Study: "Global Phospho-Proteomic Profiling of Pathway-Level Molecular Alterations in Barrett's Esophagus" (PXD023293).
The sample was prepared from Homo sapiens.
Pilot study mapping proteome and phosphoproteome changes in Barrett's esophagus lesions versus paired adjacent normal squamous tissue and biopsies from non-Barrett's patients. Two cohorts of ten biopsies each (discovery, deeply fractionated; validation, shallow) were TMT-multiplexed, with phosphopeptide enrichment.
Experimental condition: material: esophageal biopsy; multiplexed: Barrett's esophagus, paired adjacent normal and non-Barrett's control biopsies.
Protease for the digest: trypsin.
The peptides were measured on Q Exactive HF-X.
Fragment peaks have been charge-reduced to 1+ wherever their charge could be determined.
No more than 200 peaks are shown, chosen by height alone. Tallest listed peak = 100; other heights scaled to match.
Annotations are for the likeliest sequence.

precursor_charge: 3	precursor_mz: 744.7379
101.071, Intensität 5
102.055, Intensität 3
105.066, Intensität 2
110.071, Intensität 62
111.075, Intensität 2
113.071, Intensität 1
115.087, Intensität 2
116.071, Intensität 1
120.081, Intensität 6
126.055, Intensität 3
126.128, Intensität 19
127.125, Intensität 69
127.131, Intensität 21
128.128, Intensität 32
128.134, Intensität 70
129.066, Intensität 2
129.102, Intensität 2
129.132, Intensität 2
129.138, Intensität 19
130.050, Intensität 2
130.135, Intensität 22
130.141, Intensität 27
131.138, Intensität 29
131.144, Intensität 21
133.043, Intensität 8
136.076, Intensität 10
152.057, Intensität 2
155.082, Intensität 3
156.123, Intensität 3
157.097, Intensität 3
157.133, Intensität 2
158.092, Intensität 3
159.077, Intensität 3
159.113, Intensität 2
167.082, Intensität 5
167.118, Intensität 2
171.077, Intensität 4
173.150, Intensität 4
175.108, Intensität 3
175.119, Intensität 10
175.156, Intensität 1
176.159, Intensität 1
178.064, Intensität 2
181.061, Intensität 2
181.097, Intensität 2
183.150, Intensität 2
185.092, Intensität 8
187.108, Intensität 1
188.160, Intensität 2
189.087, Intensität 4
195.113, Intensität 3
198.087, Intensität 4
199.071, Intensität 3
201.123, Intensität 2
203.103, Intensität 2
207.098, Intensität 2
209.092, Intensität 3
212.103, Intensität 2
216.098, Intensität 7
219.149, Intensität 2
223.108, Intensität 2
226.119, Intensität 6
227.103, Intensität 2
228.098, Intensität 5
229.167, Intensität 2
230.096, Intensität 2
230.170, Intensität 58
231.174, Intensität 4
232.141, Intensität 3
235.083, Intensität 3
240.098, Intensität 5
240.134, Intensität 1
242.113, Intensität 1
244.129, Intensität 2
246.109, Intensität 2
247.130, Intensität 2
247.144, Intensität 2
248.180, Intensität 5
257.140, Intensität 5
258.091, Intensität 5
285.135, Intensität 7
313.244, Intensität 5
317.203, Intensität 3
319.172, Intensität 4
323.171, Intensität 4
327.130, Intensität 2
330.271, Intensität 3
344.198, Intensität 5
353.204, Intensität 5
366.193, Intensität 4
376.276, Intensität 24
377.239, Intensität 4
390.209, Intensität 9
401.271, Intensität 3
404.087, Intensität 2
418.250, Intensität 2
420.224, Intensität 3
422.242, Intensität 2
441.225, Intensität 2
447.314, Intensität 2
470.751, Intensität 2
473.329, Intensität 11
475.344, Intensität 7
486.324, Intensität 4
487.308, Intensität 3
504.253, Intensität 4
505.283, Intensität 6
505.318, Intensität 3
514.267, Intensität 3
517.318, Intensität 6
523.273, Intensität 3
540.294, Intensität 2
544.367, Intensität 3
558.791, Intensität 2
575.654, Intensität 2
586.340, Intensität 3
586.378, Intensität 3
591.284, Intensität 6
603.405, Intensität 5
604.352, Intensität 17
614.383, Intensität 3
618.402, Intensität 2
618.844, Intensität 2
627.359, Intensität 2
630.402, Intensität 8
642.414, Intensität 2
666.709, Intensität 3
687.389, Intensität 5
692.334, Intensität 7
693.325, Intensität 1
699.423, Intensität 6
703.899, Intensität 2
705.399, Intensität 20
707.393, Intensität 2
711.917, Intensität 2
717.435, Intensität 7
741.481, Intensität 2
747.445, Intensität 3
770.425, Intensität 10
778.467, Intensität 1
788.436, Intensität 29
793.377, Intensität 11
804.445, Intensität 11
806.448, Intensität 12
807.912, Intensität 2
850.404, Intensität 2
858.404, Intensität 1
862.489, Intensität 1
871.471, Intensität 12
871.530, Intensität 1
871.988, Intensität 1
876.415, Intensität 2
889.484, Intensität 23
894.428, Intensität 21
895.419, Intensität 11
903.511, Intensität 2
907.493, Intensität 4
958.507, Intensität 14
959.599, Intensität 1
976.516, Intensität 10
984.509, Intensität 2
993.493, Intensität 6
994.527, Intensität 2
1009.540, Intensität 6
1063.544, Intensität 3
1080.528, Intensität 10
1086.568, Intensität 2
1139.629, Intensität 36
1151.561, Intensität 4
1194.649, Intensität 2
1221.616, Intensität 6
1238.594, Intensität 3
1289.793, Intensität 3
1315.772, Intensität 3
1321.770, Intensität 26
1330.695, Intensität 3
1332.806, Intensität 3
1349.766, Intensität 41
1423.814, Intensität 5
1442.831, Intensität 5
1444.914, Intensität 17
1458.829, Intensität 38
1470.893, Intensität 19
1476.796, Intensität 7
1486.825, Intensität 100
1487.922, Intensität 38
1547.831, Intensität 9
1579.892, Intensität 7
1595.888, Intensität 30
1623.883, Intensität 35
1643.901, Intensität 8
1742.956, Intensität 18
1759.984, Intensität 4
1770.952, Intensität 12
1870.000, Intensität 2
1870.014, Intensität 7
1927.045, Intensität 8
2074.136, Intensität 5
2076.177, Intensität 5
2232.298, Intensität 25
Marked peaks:
102.055	y1-18
110.071	immonium H
111.075	immonium H isotope
120.081	immonium F
126.128	reporter
127.125	reporter
127.131	reporter
128.128	reporter
128.134	reporter
129.132	reporter
129.138	reporter
130.135	reporter
130.141	reporter
131.138	reporter
131.144	reporter
133.043	immonium C(cam)
189.087	y2-18
207.098	y2
226.119	int. GVS-18
230.170	intact tag
231.174	intact tag isotope
244.129	int. GVS
377.239	b1
441.225	int. HFVG
618.844	b7(2+)
1139.629	b6
1321.770	a8
1349.766	b8
1458.829	a9
1486.825	b9
1595.888	a10
1623.883	b10
1742.956	a11
1770.952	b11
1870.014	b12
1927.045	b13
Best hit: [+229.1629]-FTC[+57.0215]SGK[+229.1629]PIHHFVGVST (90%)
Elemental formula: C96[13C]8H160N24[15N]2O26S; Calculated mass: 2231.1927 Da; Mass error: -0.4 ppm; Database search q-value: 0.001; Organism: Homo sapiens; Specificity: one end was not made by the enzyme; Residues whose order the peaks leave open: T2-K6, S15-T16